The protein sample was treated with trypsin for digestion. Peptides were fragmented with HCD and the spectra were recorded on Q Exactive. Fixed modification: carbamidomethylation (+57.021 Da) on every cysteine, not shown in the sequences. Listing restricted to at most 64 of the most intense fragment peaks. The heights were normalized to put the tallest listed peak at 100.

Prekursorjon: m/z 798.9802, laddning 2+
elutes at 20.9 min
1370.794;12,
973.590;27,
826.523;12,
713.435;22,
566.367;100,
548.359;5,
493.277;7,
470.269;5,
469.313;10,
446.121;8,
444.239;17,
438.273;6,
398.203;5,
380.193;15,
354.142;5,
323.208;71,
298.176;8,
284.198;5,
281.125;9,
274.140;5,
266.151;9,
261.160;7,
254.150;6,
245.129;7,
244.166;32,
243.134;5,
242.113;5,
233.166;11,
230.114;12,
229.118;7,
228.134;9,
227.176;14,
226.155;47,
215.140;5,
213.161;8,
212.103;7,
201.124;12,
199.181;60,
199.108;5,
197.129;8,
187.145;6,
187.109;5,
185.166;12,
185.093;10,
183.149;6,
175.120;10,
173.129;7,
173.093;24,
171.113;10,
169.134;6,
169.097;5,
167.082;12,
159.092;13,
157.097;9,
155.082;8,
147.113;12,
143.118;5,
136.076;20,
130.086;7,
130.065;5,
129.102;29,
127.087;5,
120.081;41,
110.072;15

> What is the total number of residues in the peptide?
Its length is 15 residues.

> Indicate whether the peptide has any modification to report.
Modifications to report: none.

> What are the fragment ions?
566.37,y5
323.21,b4-H2O
199.18,a2
226.16,y2-H2O
120.08,immonium F
244.17,y2
129.10,y1-H2O
973.59,y8
713.44,y6
227.18,b2
826.52,y7
147.11,y1
1370.79,y13
167.08,int PS-H2O
233.17,int FI-CO
469.31,y4
185.09,int PS
171.11,int LG
228.13,int LGG
157.10,int PS-CO
155.08,int GP
212.10,int GGP
130.09,y1-NH3
261.16,int FI
245.13,int FP
438.27,b5
169.10,int SV-H2O
143.12,int LG-CO
127.09,int GP-CO
242.11,int GPS
284.20,b3
187.11,int SV

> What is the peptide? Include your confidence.
ILGGPSVFIFPPKPK
Assignment confidence: probable, 90%
Could also be: LLGGPSVFLFPPKPK (outside chance, 5%); LLGGPSVFIFPPKPK (outside chance, 5%)
I/L variants: identical fragment masses.

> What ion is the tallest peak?
m/z: 566.367 | Ion: y5 | Description: the last 5 residues (PPKPK), charge 1+

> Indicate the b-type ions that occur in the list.
b2, b3 and b5.

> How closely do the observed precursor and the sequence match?
The expected m/z is 798.9792, making the error +1.2 ppm.